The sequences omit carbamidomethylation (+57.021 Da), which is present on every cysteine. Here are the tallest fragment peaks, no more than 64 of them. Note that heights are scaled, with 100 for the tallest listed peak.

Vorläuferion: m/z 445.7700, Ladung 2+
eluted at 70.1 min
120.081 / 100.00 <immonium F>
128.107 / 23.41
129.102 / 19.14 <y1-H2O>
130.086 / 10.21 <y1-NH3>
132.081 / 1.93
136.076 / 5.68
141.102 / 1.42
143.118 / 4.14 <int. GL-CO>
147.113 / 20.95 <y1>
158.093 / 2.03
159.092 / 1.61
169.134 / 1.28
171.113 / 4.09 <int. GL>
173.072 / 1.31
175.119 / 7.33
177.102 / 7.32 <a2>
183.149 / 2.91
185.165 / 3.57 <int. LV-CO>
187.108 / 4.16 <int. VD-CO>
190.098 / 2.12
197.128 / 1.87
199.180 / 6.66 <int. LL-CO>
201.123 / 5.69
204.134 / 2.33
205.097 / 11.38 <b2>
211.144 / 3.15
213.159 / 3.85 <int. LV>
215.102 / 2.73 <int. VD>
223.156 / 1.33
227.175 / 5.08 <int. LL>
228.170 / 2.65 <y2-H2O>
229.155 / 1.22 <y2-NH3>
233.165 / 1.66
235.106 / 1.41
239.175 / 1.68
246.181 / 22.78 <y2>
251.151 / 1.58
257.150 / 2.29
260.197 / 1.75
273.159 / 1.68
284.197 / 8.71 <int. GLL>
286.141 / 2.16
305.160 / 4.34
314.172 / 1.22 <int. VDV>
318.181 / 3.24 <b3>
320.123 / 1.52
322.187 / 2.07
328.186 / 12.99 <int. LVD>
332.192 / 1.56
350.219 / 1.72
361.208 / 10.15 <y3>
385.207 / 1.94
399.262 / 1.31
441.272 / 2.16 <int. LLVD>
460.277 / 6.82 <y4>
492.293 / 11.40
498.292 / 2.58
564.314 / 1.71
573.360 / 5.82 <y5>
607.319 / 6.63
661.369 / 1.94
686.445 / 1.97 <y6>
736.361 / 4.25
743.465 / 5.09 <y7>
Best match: FGLLVDVK
Reliability: 0.99
Mods: none; Molecular formula: C43H71N9O11; Calculated monoisotopic mass: 889.5273 Da; Error: -2.1 ppm; Explained intensity: 70%; Source protein: Magnesium chelatase, subunit D/I family (TDE_0751, Q73PP6); Neutral mass: 889.525 Da; Order taken from the database: none

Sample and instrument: Biological source: Treponema denticola ATCC 35405. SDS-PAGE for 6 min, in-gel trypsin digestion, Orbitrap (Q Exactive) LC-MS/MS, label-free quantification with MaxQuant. The sample: strain: ATCC 35405. The proteins underwent trypsin digestion. Measurements were performed with Q Exactive as the instrument.